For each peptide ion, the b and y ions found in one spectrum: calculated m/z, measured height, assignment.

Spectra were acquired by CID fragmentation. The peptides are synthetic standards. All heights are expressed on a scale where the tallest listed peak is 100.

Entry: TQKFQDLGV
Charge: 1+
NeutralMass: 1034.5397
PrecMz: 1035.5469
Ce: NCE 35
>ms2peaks
358.208 : 3 b3
403.219 : 1 y4
505.277 : 15 b4
531.277 : 2 y5
633.336 : 18 b5
678.346 : 9 y6
748.362 : 43 b6
806.441 : 36 y7
861.446 : 100 b7
918.468 : 30 b8
934.499 : 1 y8

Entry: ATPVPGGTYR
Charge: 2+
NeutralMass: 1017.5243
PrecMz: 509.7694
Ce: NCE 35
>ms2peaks
173.092 : 2 b2
175.119 : 1 y1
270.145 : 1 b3
277.140 : 1 y5(2+)
325.666 : 3 y6(2+)
338.182 : 1 y2
369.213 : 11 b4
375.201 : 1 y7(2+)
423.727 : 100 y8(2+)
439.230 : 1 y3
466.266 : 1 b5
474.251 : 1 y9(2+)
496.251 : 1 y4
523.287 : 1 b6
553.273 : 1 y5
580.309 : 1 b7
650.326 : 36 y6
681.357 : 1 b8
749.394 : 1 y7
844.420 : 1 b9
846.447 : 11 y8
947.495 : 1 y9

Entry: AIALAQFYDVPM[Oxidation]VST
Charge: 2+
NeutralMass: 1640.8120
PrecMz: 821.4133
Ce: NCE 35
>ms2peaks
256.166 : 1 b3
306.166 : 1 y3
369.250 : 1 b4
440.287 : 3 b5
453.201 : 1 y4
550.254 : 68 y5
568.345 : 6 b6
649.323 : 6 y6
715.414 : 10 b7
764.349 : 8 y7
878.477 : 11 b8
927.413 : 9 y8
993.504 : 8 b9
1074.481 : 10 y9
1092.572 : 100 b10
1189.625 : 1 b11
1202.540 : 2 y10
1273.577 : 3 y11
1336.661 : 3 b12
1386.661 : 1 y12
1435.729 : 9 b13
1457.698 : 1 y13
1522.761 : 1 b14
1570.782 : 1 y14

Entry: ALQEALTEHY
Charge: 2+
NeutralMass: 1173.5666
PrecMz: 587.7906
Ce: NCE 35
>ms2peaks
182.081 : 2 y1
185.128 : 6 b2
313.187 : 11 b3
319.140 : 9 y2
331.661 : 1 y5(2+)
367.179 : 2 y6(2+)
442.230 : 14 b4
448.183 : 15 y3
495.730 : 100 y8(2+)
497.254 : 28 b9(2+)
513.267 : 28 b5
549.230 : 81 y4
552.272 : 7 y9(2+)
626.351 : 49 b6
662.314 : 42 y5
727.398 : 10 b7
733.352 : 35 y6
856.441 : 4 b8
862.394 : 45 y7
990.453 : 23 y8
993.500 : 13 b9
1103.537 : 1 y9

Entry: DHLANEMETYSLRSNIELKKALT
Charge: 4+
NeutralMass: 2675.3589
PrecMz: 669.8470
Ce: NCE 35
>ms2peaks
187.464 : 1 y5(3+)
216.644 : 1 y4(2+)
219.111 : 1 b4(2+)
225.158 : 2 y6(3+)
233.150 : 1 y2
253.093 : 26 b2
268.173 : 1 y7(3+)
276.132 : 1 b5(2+)
304.187 : 1 y3
340.654 : 1 b6(2+)
366.177 : 21 b3
401.755 : 1 y7(2+)
424.926 : 1 y11(3+)
432.282 : 5 y4
437.214 : 6 b4
458.297 : 2 y8(2+)
462.621 : 1 y12(3+)
470.695 : 2 b8(2+)
491.631 : 1 y13(3+)
515.319 : 1 y9(2+)
521.219 : 3 b9(2+)
549.919 : 1 b14(3+)
551.257 : 5 b5
558.835 : 3 y10(2+)
560.377 : 8 y5
579.668 : 1 y15(3+)
602.751 : 1 b10(2+)
625.628 : 2 b16(3+)
646.267 : 4 b11(2+)
668.642 : 1 b17(3+)
673.461 : 9 y6
680.300 : 26 b6
693.427 : 5 y12(2+)
702.809 : 3 b12(2+)
706.337 : 2 b18(3+)
709.377 : 6 y18(3+)
736.943 : 25 y13(2+)
747.391 : 23 y19(3+)
780.859 : 2 b13(2+)
791.734 : 3 b20(3+)
802.503 : 13 y7
808.765 : 100 y21(3+)
811.340 : 16 b7
818.475 : 53 y14(2+)
824.375 : 3 b14(2+)
868.999 : 32 y15(2+)
881.397 : 16 b15(2+)
915.587 : 5 y8
933.520 : 50 y16(2+)
937.939 : 9 b16(2+)
940.383 : 18 b8
999.040 : 18 y17(2+)
1002.460 : 18 b17(2+)
1029.630 : 1 y9
1041.431 : 7 b9
1059.002 : 1 b18(2+)
1063.562 : 7 y18(2+)
1116.662 : 1 y10
1120.583 : 6 y19(2+)
1123.050 : 1 b19(2+)
1156.102 : 2 y20(2+)
1204.494 : 1 b10
1212.644 : 1 y21(2+)
1222.616 : 1 b21(2+)
1272.763 : 1 y11
1291.526 : 1 b11
1385.848 : 1 y12
1404.610 : 1 b12
1472.880 : 1 y13
1560.711 : 1 b13
1635.943 : 1 y14
1647.743 : 1 b14
1866.033 : 1 y16

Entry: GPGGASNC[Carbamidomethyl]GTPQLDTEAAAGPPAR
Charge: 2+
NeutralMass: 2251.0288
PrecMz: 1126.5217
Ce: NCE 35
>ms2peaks
340.162 : 1 b5
343.209 : 1 y3
440.262 : 13 y4
497.283 : 29 y5
541.237 : 3 b7
568.320 : 21 y6
639.357 : 16 y7
648.831 : 1 y13(2+)
697.357 : 1 y14(2+)
701.267 : 2 b8
710.394 : 19 y8
747.881 : 1 y15(2+)
758.289 : 3 b9
776.392 : 1 y16(2+)
839.437 : 7 y9
856.407 : 2 y17(2+)
859.336 : 9 b10
913.429 : 1 y18(2+)
940.485 : 41 y10
956.389 : 1 b11
992.463 : 2 y20(2+)
1020.974 : 1 y21(2+)
1049.484 : 13 y22(2+)
1055.512 : 22 y11
1084.448 : 4 b12
1168.596 : 16 y12
1197.532 : 5 b13
1296.654 : 6 y13
1312.559 : 13 b14
1393.707 : 100 y14
1413.606 : 2 b15
1494.755 : 4 y15
1542.649 : 2 b16
1551.776 : 8 y16
1613.686 : 2 b17
1684.723 : 2 b18
1711.807 : 5 y17
1755.760 : 6 b19
1812.782 : 3 b20
1825.850 : 3 y18
1909.834 : 1 b21
1912.882 : 1 y19

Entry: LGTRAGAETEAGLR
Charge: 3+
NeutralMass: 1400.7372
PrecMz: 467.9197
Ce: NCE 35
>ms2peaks
171.113 : 4 b2
173.116 : 1 y3(2+)
175.119 : 7 y1
208.634 : 1 y4(2+)
250.153 : 1 b5(2+)
272.160 : 1 b3
273.156 : 1 y5(2+)
288.203 : 6 y2
314.182 : 4 b7(2+)
323.680 : 28 y6(2+)
345.224 : 64 y3
378.704 : 21 b8(2+)
388.201 : 4 y7(2+)
416.262 : 100 y4
423.719 : 1 y8(2+)
428.262 : 7 b4
429.227 : 19 b9(2+)
452.230 : 8 y9(2+)
487.749 : 1 y10(2+)
493.749 : 46 b10(2+)
499.299 : 3 b5
529.267 : 39 b11(2+)
545.304 : 43 y5
556.320 : 5 b6
557.778 : 5 b12(2+)
565.799 : 3 y11(2+)
614.320 : 4 b13(2+)
616.323 : 27 y12(2+)
627.357 : 14 b7
644.834 : 23 y13(2+)
646.352 : 31 y6
756.400 : 23 b8
775.394 : 2 y7
846.432 : 1 y8
857.448 : 7 b9
903.453 : 1 y9
974.490 : 1 y10
986.490 : 1 b10
1057.527 : 1 b11
1114.549 : 1 b12